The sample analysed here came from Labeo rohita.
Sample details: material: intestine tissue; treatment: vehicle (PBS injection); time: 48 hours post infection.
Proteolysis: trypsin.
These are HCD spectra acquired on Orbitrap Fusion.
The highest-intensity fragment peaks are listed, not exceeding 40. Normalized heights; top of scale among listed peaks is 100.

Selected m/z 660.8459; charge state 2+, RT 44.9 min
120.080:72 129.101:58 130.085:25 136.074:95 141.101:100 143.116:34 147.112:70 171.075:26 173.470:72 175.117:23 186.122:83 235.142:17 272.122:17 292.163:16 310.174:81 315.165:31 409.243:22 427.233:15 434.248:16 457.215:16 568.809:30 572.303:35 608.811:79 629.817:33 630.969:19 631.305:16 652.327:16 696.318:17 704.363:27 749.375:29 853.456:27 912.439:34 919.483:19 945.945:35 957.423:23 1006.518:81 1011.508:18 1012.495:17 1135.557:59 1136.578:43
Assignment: [Carbamidomethyl]-KESYAIYVYK (65%) or K[Carbamidomethyl]ESYAIYVYK (25%)
The peaks do not settle the modification site.
Measured neutral mass: 1319.677 Da
Assigned peaks (top candidate):
120.080 72 unassigned
129.101 58 y1-H2O
130.085 25 y1-NH3
136.074 95 Y immonium
141.101 100 unassigned
143.116 34 unassigned
147.112 70 y1
171.075 26 unassigned
173.470 72 unassigned
175.117 23 unassigned
186.122 83 b1
235.142 17 unassigned
272.122 17 unassigned
292.163 16 y2-H2O
310.174 81 y2
315.165 31 b2
409.243 22 y3
427.233 15 unassigned
434.248 16 unassigned
457.215 16 unassigned
568.809 30 unassigned
572.303 35 y4
608.811 79 unassigned
629.817 33 unassigned
630.969 19 unassigned
631.305 16 unassigned
652.327 16 precursor-NH3(2+)
696.318 17 unassigned
704.363 27 unassigned
749.375 29 b6
853.456 27 unassigned
912.439 34 b7
919.483 19 y7
945.945 35 unassigned
957.423 23 unassigned
1006.518 81 y8
1011.508 18 b8
1012.495 17 unassigned
1135.557 59 y9
1136.578 43 unassigned